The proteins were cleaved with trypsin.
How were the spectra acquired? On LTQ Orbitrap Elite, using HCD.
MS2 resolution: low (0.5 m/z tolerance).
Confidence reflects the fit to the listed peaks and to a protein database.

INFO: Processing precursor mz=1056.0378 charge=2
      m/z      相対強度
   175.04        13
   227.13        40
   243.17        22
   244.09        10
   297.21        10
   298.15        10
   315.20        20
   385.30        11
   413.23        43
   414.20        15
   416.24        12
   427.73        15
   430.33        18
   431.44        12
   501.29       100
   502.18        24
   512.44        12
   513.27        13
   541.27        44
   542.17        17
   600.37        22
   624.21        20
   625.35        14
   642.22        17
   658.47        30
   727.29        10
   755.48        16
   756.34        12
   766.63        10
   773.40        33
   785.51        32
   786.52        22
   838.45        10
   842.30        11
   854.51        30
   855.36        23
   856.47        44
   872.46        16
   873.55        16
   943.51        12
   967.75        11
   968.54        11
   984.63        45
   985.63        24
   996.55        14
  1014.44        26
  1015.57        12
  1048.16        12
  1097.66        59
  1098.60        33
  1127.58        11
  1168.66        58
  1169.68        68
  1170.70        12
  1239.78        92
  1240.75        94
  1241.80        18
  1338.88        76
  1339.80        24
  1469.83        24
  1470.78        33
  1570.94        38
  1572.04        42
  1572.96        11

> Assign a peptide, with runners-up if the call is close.
PEWQTMVAALQAGQVPTQR
ID confidence: 99%

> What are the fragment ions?
501.29  y4
1239.78  y12
1338.88  y13
1097.66  y10
1168.66  y11
984.63  y9
541.27  b4
856.47  y8
413.23  b3
1572.04  y15 isotope
227.13  b2
1570.94  y15
1098.60  y10 isotope
773.40  b6
785.51  y7
854.51  b7-H2O
1014.44  b9
1469.83  y14
1339.80  y13 isotope
502.18  y4 isotope
985.63  y9 isotope
600.37  y5
642.22  b5
542.17  b4 isotope
872.46  b7
755.48  b6-H2O
414.20  b3 isotope
996.55  b9-H2O
175.04  y1
513.27  a4
943.51  b8
1015.57  b9 isotope
385.30  a3
1127.58  b10
838.45  y8-H2O

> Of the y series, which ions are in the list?
y1, y4, y5, y7, y8, y9, y10, y11, y12, y13, y14 and y15.

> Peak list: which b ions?
b2, b3, b4, b5, b6, b7, b8, b9 and b10.